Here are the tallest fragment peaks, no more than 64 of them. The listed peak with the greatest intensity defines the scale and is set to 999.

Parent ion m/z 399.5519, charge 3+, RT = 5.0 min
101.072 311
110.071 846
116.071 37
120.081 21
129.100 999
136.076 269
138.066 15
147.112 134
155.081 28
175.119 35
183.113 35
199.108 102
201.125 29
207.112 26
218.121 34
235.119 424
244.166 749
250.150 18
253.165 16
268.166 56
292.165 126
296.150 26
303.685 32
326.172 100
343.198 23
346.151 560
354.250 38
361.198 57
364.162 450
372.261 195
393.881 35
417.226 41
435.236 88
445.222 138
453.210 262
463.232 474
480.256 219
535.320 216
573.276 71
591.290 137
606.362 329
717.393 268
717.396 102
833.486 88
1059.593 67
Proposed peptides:
  HPEVQAYKPK	0.99
Mods: none | Theoretical neutral mass: 1195.6350 Da | Precursor mass error: -0.9 ppm | Share of listed intensity explained: 75% | Backbone bonds with an ion: 9 of 9 | Observed mass: 1195.634 Da
Fragment assignments:
147.112  y1
244.166  y2
372.261  y3
535.320  y4
268.166  y4^2+
606.362  y5
303.685  y5^2+
833.486  y7
1059.593  y9
235.119  b2
364.162  b3
463.232  b4
591.290  b5
296.150  b5^2+
354.250  y3-H2O
717.393  y6-NH3
346.151  b3-H2O
445.222  b4-H2O
573.276  b5-H2O
435.236  a4
393.881  precursor-NH3^3+
292.165  int YK
326.172  int PEV
101.072  imm Q
110.071  imm H
136.076  imm Y

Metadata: Enzyme: trypsin.